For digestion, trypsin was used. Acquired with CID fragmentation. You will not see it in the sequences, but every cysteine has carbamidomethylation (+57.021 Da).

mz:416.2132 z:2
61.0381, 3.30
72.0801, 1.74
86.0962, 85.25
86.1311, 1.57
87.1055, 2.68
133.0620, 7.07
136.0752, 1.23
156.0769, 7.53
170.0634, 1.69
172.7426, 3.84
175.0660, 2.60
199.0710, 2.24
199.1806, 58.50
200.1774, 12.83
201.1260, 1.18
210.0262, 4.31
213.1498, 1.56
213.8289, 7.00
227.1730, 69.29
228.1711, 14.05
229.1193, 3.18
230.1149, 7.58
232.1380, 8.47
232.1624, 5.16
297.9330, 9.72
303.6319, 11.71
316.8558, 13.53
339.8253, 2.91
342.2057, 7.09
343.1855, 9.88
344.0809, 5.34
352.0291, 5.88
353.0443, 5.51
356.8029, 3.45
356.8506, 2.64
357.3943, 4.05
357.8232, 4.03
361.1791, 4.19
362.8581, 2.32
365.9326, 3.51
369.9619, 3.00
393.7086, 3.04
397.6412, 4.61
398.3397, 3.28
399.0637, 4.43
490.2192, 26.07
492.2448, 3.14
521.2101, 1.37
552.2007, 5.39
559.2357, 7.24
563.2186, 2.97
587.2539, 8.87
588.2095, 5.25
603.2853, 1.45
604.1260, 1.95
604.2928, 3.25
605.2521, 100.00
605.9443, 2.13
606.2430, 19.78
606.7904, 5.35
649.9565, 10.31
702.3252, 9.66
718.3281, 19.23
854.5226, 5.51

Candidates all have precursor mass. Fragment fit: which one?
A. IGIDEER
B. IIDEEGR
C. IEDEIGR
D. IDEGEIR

Best fit: B
How many b and y ions does each candidate match? 1 for A, 6 for B, 2 for C and 2 for D.

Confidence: 0.99
Interpreted peaks: 605.2521 y5, 86.0962 imm. L/I, 227.1730 b2, 199.1806 a2, 490.2192 y4, 718.3281 y6, 232.1380 y2, 361.1791 y3